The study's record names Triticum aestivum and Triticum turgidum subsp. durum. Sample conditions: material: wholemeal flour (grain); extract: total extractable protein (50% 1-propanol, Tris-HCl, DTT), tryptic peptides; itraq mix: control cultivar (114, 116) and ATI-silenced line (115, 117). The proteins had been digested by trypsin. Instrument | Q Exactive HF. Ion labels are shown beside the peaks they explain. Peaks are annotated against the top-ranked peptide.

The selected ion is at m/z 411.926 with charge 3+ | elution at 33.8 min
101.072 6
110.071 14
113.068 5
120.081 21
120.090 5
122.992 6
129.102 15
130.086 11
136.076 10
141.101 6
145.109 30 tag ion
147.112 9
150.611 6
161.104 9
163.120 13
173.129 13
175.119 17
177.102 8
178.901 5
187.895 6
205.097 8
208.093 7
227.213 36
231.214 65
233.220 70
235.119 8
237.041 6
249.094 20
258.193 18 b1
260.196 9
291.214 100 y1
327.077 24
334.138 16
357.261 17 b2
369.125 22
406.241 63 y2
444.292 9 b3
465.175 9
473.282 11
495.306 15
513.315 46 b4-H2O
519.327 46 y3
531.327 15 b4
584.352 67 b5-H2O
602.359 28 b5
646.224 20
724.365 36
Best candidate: (+144.10)-IVSSAIIDK(+144.10) - 0.99
PTMs: an iTRAQ 4-plex tag on the N-terminus and an iTRAQ 4-plex tag on K9; Formula: C50[13C]6H100N12[15N]2O16; Matched intensity: 44%; Backbone bonds with an ion: 8 of 8